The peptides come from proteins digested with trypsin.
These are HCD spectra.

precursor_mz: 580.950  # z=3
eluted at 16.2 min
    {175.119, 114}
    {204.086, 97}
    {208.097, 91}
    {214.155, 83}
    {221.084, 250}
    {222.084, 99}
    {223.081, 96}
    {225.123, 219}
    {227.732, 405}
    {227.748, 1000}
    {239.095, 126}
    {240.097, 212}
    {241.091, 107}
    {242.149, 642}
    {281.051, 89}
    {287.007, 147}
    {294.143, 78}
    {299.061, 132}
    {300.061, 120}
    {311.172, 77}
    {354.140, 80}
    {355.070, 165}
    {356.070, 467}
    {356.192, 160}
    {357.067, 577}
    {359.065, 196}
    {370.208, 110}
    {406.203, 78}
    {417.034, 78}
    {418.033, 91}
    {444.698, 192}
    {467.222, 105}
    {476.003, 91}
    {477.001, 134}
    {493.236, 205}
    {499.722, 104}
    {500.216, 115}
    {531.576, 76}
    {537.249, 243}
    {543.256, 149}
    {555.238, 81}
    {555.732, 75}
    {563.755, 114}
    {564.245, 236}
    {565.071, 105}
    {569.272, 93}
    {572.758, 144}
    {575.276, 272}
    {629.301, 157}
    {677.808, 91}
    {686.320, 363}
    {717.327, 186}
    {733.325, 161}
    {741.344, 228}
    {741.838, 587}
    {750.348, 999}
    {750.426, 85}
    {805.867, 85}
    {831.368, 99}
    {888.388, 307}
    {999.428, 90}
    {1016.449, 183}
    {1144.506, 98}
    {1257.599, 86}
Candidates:
1. LQQNLQQGNHSSGSSR (confidence 0.99)
Mods: none | Elemental formula: C68H113N27O27 | Calculated monoisotopic mass: 1739.8299 Da | Explained intensity: 53% | Bonds covered: 12 of 15 | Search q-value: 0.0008
Ion assignments: 175.12 is y1 | 406.20 is y4 | 493.24 is y5 | 717.33 is y7 | 831.37 is y8 | 888.39 is y9 | 444.70 is y9++ | 1016.45 is y10 | 1144.51 is y11 | 572.76 is y11++ | 1257.60 is y12 | 629.30 is y12++ | 686.32 is y13++ | 750.35 is y14++ | 543.26 is y15+++ | 242.15 is b2 | 370.21 is b3 | 999.43 is y10-NH3 | 499.72 is y10-H2O++ | 500.22 is y10-NH3++ | 563.76 is y11-H2O++ | 564.25 is y11-NH3++ | 677.81 is y13-NH3++ | 741.34 is y14-H2O++ | 741.84 is y14-NH3++ | 805.87 is y15-NH3++ | 225.12 is b2-NH3 | 467.22 is b4-NH3 | 214.16 is a2 | 575.28 is parent-NH3+++ | 356.19 is internal QNL